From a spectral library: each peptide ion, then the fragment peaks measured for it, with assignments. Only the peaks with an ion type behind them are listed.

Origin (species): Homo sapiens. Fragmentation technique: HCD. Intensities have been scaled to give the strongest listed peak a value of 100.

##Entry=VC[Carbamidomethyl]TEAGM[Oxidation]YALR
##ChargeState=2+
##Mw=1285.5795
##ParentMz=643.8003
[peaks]
1112.4834=4 <b10>
1027.4918=20 <y9>
963.4952=14 <y9-CH4SO>
926.4431=37 <y8>
908.4359=5 <y8-H2O>
862.4448=27 <y8-CH4SO>
797.4008=100 <y7>
733.4023=64 <y7-CH4SO>
726.3635=75 <y6>
669.3427=9 <y5>
662.3649=47 <y6-CH4SO>
605.3398=3 <y5-CH4SO>
543.2247=4 <b5-H2O>
522.3056=20 <y4>
514.2523=4 <y9^2>
490.1998=4 <b4>
472.1879=7 <b4-H2O>
454.7206=3 <y8-H2O^2>
405.1457=3 <internal-EAGM[Oxidation]>
391.1290=5 <internal-C[Carbamidomethyl]TE>
373.1186=4 <internal-C[Carbamidomethyl]TE-H2O>
361.1564=7 <b3>
359.2407=12 <y3>
343.1464=6 <b3-H2O>
302.1359=3 <internal-TEA>
288.2041=12 <y2>
260.1076=17 <b2>
231.0983=12 <internal-TE>
213.0876=4 <internal-TE-H2O>
205.0648=9 <internal-GM[Oxidation]>
203.1035=9 <internal-TE-CO>
177.0698=6 <internal-GM[Oxidation]-CO>
175.1198=16 <y1>
Match confidence: secure, 99%